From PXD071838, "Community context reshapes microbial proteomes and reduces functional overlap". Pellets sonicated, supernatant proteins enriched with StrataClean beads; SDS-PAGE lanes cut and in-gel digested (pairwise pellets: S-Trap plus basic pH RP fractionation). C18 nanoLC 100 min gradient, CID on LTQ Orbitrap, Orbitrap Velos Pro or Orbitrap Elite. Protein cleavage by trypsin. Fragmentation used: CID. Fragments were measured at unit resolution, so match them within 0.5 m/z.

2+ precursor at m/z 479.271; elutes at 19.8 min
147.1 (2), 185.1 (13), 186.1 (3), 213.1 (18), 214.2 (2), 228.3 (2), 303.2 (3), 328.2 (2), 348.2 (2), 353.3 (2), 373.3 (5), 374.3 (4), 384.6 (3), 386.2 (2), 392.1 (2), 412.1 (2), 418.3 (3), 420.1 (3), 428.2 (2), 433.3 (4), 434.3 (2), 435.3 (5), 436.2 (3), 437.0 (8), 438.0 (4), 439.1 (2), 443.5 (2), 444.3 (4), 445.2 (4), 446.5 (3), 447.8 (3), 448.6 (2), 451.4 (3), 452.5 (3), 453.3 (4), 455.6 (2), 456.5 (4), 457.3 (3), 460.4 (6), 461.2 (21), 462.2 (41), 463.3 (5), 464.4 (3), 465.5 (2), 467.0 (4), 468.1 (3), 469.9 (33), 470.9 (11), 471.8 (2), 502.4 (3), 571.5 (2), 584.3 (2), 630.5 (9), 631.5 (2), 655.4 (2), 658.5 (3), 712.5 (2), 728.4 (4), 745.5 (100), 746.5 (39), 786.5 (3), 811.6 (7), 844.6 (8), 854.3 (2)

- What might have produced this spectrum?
  LVDQQAGVK, secure, 99%

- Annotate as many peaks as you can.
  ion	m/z
y(7)	745.5
y(7)+i	746.5
p-18^2	469.9
b(2)	213.1
a(2)	185.1
y(6)	630.5
y(8)	844.6
b(8)	811.6
y(7)^2	373.3
b(4)	456.5
y(5)	502.4
y(3)	303.2
y(6)+i	631.5
y(1)	147.1
b(6)	655.4
b(7)	712.5

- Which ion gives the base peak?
  It is y(7) at m/z 745.5: the last 7 residues (DQQAGVK), charge 1+.

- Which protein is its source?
  DNA topoisomerase (SAMN02745229_00016, A0A1M5PK89, Butyrivibrio fibrisolvens), residues 121 to 129.